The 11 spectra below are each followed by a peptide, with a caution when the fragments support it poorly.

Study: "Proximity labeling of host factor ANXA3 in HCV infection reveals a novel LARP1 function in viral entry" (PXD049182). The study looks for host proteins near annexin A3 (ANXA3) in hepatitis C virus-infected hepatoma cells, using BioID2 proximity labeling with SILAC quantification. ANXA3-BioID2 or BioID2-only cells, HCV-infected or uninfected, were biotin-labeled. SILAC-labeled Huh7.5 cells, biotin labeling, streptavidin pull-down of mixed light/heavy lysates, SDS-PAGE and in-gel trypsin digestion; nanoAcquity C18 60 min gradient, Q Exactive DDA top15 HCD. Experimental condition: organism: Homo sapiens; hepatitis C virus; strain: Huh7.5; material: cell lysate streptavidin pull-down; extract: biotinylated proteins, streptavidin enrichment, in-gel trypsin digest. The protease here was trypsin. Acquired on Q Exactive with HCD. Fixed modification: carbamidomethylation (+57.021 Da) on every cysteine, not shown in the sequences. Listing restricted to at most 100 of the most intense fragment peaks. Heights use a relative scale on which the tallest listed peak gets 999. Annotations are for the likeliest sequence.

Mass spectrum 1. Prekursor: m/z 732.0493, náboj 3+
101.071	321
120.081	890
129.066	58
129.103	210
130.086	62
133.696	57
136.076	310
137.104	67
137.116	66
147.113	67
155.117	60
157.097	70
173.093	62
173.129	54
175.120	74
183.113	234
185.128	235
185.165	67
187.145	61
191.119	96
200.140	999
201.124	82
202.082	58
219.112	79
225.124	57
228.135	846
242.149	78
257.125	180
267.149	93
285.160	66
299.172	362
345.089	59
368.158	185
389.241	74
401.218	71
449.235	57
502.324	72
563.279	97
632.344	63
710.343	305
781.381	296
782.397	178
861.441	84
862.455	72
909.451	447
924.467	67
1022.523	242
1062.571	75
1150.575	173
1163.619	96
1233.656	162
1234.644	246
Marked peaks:
185.128: y1
449.235: y3
225.124: y3²⁺
563.279: y4
710.343: y5
781.381: y6
909.451: y7
1022.523: y8
1150.575: y9
219.112: b2
632.344: b6
191.119: a2
101.071: imm. Q
120.081: imm. F
136.076: imm. Y
Possible sequences: {"FANSLVGVQQQLQAFNTYR(+10)": 0.99}
Precursor mass error: +2.5 ppm
Residues the ladder does not order: F1-A2, N3-V6, G7-Q10, T17-Y18

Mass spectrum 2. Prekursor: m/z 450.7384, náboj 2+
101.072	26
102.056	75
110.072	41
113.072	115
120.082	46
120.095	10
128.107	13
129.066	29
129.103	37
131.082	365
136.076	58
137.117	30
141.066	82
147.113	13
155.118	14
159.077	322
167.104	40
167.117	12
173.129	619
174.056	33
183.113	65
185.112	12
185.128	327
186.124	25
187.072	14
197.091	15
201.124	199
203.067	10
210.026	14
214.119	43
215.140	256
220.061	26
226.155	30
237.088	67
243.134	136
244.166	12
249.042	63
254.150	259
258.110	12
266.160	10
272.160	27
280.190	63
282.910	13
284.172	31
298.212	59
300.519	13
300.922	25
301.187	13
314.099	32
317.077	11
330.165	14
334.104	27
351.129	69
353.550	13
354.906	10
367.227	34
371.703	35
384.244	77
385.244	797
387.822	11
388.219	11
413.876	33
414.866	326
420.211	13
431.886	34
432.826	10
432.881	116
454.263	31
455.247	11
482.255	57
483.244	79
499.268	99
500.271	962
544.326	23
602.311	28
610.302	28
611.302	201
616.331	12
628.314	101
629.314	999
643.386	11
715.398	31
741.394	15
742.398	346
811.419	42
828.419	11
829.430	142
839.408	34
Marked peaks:
185.128: y1
298.212: y2
500.271: y4
629.314: y5
201.124: b2
272.160: b3
167.117: y1-H2O
483.244: y4-NH3
611.302: y5-H2O
183.113: b2-H2O
254.150: b3-H2O
173.129: a2
244.166: a3
203.067: int(SD)
102.056: imm. E
Possible sequences: {"TVAESDIR(+10)": 0.95}
Precursor mass error: +3.8 ppm
Residues the ladder does not order: T1-V2, S5-D6

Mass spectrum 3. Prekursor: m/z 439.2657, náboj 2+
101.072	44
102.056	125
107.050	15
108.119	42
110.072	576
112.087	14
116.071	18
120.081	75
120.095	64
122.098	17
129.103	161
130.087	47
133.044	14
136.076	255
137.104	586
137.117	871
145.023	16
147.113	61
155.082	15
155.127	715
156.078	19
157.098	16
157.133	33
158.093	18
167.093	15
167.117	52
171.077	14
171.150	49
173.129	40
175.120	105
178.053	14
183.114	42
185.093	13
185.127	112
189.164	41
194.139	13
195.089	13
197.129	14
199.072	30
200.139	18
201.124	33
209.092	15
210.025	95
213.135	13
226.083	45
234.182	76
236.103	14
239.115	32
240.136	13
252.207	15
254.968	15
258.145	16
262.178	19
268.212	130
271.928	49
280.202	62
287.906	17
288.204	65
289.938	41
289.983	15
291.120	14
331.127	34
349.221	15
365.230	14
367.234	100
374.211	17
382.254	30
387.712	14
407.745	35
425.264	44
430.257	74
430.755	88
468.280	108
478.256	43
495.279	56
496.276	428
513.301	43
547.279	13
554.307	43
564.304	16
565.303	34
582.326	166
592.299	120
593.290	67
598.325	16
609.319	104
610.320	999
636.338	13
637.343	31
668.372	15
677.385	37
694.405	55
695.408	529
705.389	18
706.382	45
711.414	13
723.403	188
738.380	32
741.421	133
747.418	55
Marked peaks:
155.127: y1
268.212: y2
382.254: y3
711.414: y6
367.234: b3
496.276: b4
610.320: b5
723.403: b6
137.117: y1-H2O
365.230: y3-NH3
349.221: b3-H2O
593.290: b5-NH3
705.389: b6-H2O
706.382: b6-NH3
468.280: a4
582.326: a5
695.408: a6
430.257: p-H2O²⁺
430.755: p-NH3²⁺
102.056: imm. E
Possible sequences: {"R(+10)TVENIK(+8)": 0.99}
Precursor mass error: +2.3 ppm
Residues the ladder does not order: T2-V3

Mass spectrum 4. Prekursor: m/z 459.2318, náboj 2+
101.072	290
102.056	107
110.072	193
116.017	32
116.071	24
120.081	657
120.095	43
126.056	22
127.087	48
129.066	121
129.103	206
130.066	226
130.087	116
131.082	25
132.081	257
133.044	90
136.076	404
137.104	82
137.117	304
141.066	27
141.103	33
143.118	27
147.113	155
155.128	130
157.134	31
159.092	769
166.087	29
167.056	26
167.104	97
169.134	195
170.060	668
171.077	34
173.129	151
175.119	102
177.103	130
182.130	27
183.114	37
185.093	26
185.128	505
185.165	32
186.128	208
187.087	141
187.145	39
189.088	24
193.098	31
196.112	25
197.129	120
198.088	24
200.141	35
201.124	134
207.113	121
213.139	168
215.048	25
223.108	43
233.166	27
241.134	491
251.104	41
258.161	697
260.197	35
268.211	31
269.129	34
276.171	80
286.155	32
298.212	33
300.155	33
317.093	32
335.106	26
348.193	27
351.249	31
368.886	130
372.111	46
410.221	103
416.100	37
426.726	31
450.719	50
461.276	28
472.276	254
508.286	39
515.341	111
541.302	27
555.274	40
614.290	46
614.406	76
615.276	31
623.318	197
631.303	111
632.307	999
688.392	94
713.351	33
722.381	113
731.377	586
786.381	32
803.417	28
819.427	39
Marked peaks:
185.128: y1
298.212: y2
472.276: y4
632.307: y5
731.377: y6
286.155: b2
614.290: y5-H2O
615.276: y5-NH3
258.161: a2
450.719: p-NH3²⁺
317.093: int(CSS-H2O)
335.106: int(CSS)
133.044: imm. C(cam)
159.092: imm. W
Possible sequences: {"WVCSSLR(+10)": 0.99}
Precursor mass error: +2.8 ppm
Residues the ladder does not order: none

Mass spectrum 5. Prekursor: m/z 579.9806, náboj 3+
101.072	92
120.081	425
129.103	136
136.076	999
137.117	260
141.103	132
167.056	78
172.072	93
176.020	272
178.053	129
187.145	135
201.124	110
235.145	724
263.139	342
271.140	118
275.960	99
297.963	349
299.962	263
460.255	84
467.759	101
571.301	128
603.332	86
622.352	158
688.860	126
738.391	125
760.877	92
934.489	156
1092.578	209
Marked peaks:
934.489: y9
467.759: y9²⁺
1092.578: y11
603.332: y12²⁺
688.860: y14²⁺
738.391: y15²⁺
263.139: b2
235.145: a2
172.072: int(GN)
271.140: int(VGN)
136.076: imm. Y
Possible sequences: {"VYVGNLGTGAGK(+8)GELER(+10)": 0.75, "none of these": 0.25}

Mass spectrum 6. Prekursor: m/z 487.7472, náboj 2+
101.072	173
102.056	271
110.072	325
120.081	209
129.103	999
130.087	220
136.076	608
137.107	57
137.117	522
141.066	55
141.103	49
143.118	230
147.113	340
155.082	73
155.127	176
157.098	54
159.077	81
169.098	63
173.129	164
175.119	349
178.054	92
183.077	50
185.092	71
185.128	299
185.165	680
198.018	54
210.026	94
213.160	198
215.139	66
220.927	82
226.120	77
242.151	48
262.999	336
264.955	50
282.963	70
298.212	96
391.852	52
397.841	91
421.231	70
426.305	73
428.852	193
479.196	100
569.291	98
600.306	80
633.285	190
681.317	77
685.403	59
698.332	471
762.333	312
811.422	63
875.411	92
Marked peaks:
185.128: y1
633.285: y5
762.333: y6
875.411: y7
213.160: b2
569.291: y5-CH4SO
698.332: y6-CH4SO
811.422: y7-CH4SO
185.165: a2
102.056: imm. E
Possible sequences: {"VLEAM(ox)TER(+10)": 0.65, "none of these": 0.35}

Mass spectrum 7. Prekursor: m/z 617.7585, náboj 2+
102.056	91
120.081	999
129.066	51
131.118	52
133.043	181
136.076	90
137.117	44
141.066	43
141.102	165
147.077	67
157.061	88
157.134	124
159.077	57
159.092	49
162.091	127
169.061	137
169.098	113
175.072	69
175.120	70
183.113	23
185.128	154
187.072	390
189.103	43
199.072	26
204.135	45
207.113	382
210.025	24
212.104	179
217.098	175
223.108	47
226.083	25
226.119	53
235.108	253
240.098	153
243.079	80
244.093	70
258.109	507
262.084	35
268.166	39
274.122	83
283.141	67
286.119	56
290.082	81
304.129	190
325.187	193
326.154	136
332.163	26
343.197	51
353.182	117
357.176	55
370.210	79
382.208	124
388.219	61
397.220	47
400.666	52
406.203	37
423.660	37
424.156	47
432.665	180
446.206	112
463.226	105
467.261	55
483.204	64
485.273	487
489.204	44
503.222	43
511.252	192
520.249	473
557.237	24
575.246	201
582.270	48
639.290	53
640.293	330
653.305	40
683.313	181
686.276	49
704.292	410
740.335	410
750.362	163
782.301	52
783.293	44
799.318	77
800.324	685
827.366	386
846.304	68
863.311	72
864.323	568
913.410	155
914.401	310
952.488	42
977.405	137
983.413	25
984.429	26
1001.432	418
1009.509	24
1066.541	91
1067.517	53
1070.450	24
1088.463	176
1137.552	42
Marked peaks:
185.128: y1
332.163: y2
446.206: y3
575.246: y4
704.292: y5
864.323: y6
432.665: y6²⁺
977.405: y7
489.204: y7²⁺
187.072: b2
258.109: b3
268.166: y2-CH4SO
382.208: y3-CH4SO
511.252: y4-CH4SO
557.237: y4-H2O
640.293: y5-CH4SO
686.276: y5-H2O
800.324: y6-CH4SO
846.304: y6-H2O
400.666: y6-CH4SO²⁺
423.660: y6-H2O²⁺
424.156: y6-NH3²⁺
913.410: y7-CH4SO
169.061: b2-H2O
240.098: b3-H2O
353.182: b4-H2O
102.056: a1
159.077: a2
133.043: imm. C(cam)
Possible sequences: {"EGALCEENM(ox)R(+10)": 0.99}
Precursor mass error: +2.5 ppm
Residues the ladder does not order: E1-G2

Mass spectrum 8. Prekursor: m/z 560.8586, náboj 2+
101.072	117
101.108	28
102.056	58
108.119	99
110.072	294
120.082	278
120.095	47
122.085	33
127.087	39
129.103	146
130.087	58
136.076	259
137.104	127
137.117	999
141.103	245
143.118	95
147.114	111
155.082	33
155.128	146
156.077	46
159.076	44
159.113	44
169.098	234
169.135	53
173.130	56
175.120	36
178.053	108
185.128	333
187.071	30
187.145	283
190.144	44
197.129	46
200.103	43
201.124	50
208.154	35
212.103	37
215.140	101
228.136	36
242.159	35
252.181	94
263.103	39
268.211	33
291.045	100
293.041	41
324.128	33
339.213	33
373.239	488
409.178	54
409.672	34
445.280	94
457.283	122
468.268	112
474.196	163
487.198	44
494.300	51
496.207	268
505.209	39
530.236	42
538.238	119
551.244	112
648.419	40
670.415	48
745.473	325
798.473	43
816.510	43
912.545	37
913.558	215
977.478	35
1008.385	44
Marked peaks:
155.128: y1
252.181: y2
339.213: y3
648.419: y6
745.473: y7
373.239: y7²⁺
816.510: y8
913.558: y9
457.283: y9²⁺
208.154: b2
137.117: y1-H2O
190.144: b2-H2O
494.300: int(PPVLS)
Possible sequences: {"K(+8)APAPPVLSPK(+8)": 0.99}
Precursor mass error: +3.5 ppm
Residues the ladder does not order: K1-A2, P6-L8

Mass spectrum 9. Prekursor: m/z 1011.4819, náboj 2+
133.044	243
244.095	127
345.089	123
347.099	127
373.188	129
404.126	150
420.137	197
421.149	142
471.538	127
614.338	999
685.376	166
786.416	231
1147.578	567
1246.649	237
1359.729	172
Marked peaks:
614.338: y5
685.376: y6
786.416: y7
1147.578: y10
1246.649: y11
1359.729: y12
244.095: b3
404.126: b4
347.099: int(ADC)
373.188: int(CVL)
420.137: int(CCV)
133.044: imm. C(cam)
Possible sequences: {"GADCCVLVFDVTAPNTFK(+8)": 0.90}
Precursor mass error: +0.7 ppm
Residues the ladder does not order: G1-D3, C5-V6, F9-V11, P14-K18

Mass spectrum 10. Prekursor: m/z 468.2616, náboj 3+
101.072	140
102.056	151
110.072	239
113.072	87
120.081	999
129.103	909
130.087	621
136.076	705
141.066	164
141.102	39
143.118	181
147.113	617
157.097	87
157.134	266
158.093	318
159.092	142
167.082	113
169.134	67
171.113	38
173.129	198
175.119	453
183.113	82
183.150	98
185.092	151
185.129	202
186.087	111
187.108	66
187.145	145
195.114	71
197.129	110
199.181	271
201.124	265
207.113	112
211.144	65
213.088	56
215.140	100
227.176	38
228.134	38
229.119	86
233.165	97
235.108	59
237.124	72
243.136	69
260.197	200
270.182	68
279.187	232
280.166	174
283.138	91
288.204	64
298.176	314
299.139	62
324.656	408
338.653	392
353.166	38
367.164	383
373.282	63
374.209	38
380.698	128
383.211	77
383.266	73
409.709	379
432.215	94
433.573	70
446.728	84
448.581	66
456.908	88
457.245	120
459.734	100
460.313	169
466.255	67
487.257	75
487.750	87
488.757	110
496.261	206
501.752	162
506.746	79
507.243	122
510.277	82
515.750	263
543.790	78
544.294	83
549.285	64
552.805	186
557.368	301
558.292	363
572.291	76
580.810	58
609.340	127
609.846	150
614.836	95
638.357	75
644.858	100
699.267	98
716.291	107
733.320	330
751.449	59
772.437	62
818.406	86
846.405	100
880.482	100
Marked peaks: none made
Possible sequences: none found

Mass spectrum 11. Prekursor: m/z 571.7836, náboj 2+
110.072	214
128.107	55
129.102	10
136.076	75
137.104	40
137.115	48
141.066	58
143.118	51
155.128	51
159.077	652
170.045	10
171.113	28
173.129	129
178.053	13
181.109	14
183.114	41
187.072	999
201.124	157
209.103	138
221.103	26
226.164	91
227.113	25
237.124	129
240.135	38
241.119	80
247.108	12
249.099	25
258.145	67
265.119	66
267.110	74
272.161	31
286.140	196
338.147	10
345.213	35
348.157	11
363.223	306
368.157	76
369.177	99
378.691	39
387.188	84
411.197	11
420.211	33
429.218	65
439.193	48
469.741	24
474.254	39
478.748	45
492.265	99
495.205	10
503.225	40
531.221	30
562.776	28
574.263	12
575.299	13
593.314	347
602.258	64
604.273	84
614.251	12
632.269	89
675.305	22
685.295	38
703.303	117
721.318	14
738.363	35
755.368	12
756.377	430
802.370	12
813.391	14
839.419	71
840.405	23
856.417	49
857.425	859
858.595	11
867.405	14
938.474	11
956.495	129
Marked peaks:
155.128: y1
226.164: y2
363.223: y3
492.265: y4
593.314: y5
756.377: y6
378.691: y6²⁺
857.425: y7
429.218: y7²⁺
956.495: y8
478.748: y8²⁺
187.072: b2
286.140: b3
387.188: b4
137.115: y1-H2O
345.213: y3-H2O
474.254: y4-H2O
575.299: y5-H2O
738.363: y6-H2O
839.419: y7-H2O
840.405: y7-NH3
420.211: y7-H2O²⁺
469.741: y8-H2O²⁺
369.177: b4-H2O
159.077: a2
258.145: a3
562.776: p-H2O²⁺
143.118: int(AV-CO)
171.113: int(AV)
173.129: int(VT-CO)
181.109: int(HA-CO)
183.114: int(VT-H2O)
201.124: int(VT)
209.103: int(HA)
237.124: int(TY-CO)
247.108: int(TY-H2O)
249.099: int(EH-H2O)
265.119: int(TY)
267.110: int(EH)
272.161: int(AVT)
338.147: int(EHA)
368.157: int(TEH)
439.193: int(TEHA)
495.205: int(TYTE)
531.221: int(YTEH)
110.072: imm. H
136.076: imm. Y
Possible sequences: {"DAVTYTEHAK(+8)": 0.99}
Precursor mass error: +2.8 ppm
Residues the ladder does not order: D1-A2